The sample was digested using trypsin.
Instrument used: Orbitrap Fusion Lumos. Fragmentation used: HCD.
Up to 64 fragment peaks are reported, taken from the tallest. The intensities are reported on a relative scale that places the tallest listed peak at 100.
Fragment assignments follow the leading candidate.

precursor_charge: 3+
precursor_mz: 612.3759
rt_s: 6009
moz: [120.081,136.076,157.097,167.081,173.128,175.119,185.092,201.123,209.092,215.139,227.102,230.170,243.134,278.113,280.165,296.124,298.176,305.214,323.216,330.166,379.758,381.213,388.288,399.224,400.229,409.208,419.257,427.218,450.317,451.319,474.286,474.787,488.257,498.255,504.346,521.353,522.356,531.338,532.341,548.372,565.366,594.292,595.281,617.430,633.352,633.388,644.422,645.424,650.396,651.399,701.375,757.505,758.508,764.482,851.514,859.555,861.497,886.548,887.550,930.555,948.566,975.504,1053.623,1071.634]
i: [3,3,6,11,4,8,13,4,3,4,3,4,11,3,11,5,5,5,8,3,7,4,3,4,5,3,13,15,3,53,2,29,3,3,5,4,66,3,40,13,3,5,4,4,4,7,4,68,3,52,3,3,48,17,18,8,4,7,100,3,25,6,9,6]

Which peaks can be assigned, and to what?
451.319 y1+; 522.356 y2+; 651.399 y3+; 764.482 y4+; 851.514 y5+; 948.566 y6+; 474.787 y6++; 419.257 b1+; 532.341 b2+; 645.424 b3+; 758.508 b4+; 887.550 b5+; 1071.634 b7+; 633.388 y3-H2O+; 930.555 y6-H2O+; 1053.623 b7-H2O+; 504.346 a2+; 617.430 a3+; 859.555 a5+; 157.097 internal-PS-CO; 167.081 internal-PS-H2O; 173.128 internal-SL-CO; 185.092 internal-PS; 201.123 internal-SL; 209.092 internal-EP-H2O; 215.139 internal-LE-CO; 227.102 internal-EP; 243.134 internal-LE; 280.165 internal-PSL-H2O; 298.176 internal-PSL; 330.166 internal-SLE; 427.218 internal-LEPS; 498.255 internal-PSLEA; 305.214 intact tag

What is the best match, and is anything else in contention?
(+304.21)-NLLLEPSLEAK(+304.21)
Conf.: 99%

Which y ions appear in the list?
y1, y2, y3, y4, y5 and y6.

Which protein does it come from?
Vacuolar protein sorting-associated protein 37A (VPS37A, Q8NEZ2), residues 283 to 293.

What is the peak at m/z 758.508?
m/z 758.508 = b4+; the first 4 residues (NLLL), charge 1+.

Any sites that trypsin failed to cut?
Count: 0.